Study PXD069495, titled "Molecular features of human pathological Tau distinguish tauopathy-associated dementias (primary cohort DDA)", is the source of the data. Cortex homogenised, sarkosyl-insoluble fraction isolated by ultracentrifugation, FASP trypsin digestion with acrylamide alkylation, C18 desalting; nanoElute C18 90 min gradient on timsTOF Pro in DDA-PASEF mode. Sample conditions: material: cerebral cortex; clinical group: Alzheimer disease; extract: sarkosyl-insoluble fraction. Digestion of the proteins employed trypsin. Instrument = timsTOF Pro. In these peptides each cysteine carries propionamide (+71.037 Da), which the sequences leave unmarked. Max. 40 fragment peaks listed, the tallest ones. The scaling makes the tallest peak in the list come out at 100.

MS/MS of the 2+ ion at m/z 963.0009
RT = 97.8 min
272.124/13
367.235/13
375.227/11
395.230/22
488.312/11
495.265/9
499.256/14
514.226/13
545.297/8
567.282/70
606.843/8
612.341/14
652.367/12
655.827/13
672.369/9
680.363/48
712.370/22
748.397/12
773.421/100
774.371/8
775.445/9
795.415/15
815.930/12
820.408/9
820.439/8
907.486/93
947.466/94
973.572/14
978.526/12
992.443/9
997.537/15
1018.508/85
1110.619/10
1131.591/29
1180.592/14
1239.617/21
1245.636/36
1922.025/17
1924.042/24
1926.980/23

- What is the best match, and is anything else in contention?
  (pyro)-QAIVGDINIACPGMLDLK
Posterior probability: 0.99

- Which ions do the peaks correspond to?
  375.227 is y3 +DLK, 488.312 is y4 +L, 773.421 is y7 +PGM, 947.466 is y8 +C, 1018.508 is y9 +A, 1131.591 is y10 +I, 1245.636 is y11 +N, 395.230 is b4, 567.282 is b6 +GD, 680.363 is b7 +I, 907.486 is b9 +NI, 978.526 is b10 +A, 367.235 is a4, 652.367 is a7, 272.124 is internal-VGD

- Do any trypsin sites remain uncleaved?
  Zero.

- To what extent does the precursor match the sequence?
  Using the theoretical m/z of 962.9972, one obtains an error of +3.9 ppm.

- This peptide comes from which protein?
  Acyl-CoA-binding domain-containing protein 7 (ACBD7, Q8N6N7), residues 35 to 52.